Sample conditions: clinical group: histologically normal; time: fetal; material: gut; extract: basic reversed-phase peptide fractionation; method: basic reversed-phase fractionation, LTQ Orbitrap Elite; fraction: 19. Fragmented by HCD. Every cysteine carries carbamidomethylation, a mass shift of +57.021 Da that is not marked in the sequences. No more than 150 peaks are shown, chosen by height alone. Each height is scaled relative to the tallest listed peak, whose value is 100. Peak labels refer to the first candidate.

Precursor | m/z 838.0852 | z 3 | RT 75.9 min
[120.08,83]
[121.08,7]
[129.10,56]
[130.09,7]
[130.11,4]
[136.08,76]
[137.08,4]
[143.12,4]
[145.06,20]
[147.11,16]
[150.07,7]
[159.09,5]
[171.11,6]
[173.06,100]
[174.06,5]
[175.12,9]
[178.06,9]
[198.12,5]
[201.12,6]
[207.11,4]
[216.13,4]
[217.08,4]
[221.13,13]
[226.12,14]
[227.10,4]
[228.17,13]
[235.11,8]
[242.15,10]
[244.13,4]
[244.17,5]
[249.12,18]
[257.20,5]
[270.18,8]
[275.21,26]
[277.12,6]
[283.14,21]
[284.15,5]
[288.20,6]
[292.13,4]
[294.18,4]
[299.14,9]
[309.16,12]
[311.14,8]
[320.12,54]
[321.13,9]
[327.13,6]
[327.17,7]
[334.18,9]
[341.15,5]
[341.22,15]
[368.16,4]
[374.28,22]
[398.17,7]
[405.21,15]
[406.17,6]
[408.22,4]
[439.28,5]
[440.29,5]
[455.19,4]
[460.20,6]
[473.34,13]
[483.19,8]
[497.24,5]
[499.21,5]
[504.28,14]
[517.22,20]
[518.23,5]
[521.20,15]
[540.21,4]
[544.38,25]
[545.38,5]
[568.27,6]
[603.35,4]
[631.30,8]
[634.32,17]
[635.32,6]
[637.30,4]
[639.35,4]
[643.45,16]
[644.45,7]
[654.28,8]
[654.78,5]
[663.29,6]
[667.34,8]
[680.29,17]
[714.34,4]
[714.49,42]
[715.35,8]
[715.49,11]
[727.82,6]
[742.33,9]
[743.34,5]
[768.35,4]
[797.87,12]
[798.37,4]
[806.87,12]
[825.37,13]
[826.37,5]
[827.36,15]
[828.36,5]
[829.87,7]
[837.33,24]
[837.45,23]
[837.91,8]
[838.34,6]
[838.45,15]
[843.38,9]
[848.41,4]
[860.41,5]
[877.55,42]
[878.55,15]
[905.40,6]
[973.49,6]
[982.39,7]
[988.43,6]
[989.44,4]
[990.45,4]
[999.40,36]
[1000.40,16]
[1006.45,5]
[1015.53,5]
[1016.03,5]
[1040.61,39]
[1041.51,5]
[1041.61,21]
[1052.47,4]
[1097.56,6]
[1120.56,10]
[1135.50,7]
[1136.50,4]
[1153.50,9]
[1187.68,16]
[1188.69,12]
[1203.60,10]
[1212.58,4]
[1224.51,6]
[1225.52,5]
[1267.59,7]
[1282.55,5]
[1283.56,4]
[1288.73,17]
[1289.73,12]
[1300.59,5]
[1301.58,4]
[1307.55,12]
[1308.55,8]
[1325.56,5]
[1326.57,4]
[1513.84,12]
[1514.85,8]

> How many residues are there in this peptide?
21 residues.

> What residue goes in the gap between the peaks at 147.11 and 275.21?
Observed 128.10, residue mass 128.09, matched to lysine (K).

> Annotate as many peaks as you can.
173.06 = b1 | 120.08 = imm(F) | 136.08 = imm(Y) | 129.10 = y1-H2O | 320.12 = b2 | 877.55 = y8 | 714.49 = y7 | 1040.61 = y9 | 999.40 = b8 | 275.21 = y2 | 544.38 = y5 | 374.28 = y3 | 1041.61 = y9 isotope | 283.14 = FY-CO internal | 145.06 = a1 | 249.12 = TF internal | 1288.73 = y11 | 1000.40 = b8 isotope | 147.11 = y1 | 643.45 = y6 | 1187.68 = y10 | 878.55 = y8 isotope | 405.21 = YAVA internal | 341.22 = AVAV internal | 226.12 = PQ internal | 228.17 = VK internal | 221.13 = TF-CO internal | 473.34 = y4 | 1289.73 = y11 isotope | 1513.84 = y13 | 1188.69 = y10 isotope | 1307.55 = b11-H2O | 309.16 = PQT-H2O internal | 715.49 = y7 isotope | 242.15 = AVA internal | 299.14 = YY-CO internal | 321.13 = b2 isotope | 334.18 = YAV internal | 311.14 = FY internal | 1514.85 = y13 isotope | 235.11 = YA internal | 483.19 = b3 | 1308.55 = b11-H2O isotope | 270.18 = VAV internal | 654.28 = b11-H2O^2+ | 327.17 = PQT internal | 121.08 = imm(F) isotope | 398.17 = YYA internal | 130.09 = y1-NH3 | 644.45 = y6 isotope | 171.11 = AV internal | 327.13 = YY internal | 460.20 = SKED internal | 727.82 = b12-H2O^2+ | 1224.51 = b10 | 663.29 = b11^2+ | 1016.03 = y18^2+ isotope | 1325.56 = b11 | 439.28 = y8^2+ | 257.20 = y2-H2O | 198.12 = PQ-CO internal | 654.78 = b11-H2O^2+ isotope | 174.06 = b1 isotope | 341.15 = DPQ internal | 1015.53 = y18^2+ | 1225.52 = b10 isotope | 545.38 = y5 isotope | 284.15 = FY-CO internal isotope | 497.24 = YYAV internal | 216.13 = SK internal | 637.30 = PQTFY internal | 292.13 = a2 | 207.11 = YA-CO internal | 130.11 = y1-H2O isotope | 143.12 = AV-CO internal | 368.16 = FYG internal | 1326.57 = b11 isotope | 540.21 = b4 | 455.19 = a3 | 137.08 = imm(Y) isotope

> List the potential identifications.
(carb)-EFYGSKEDPQTFYYAVAVVKK, probability 0.99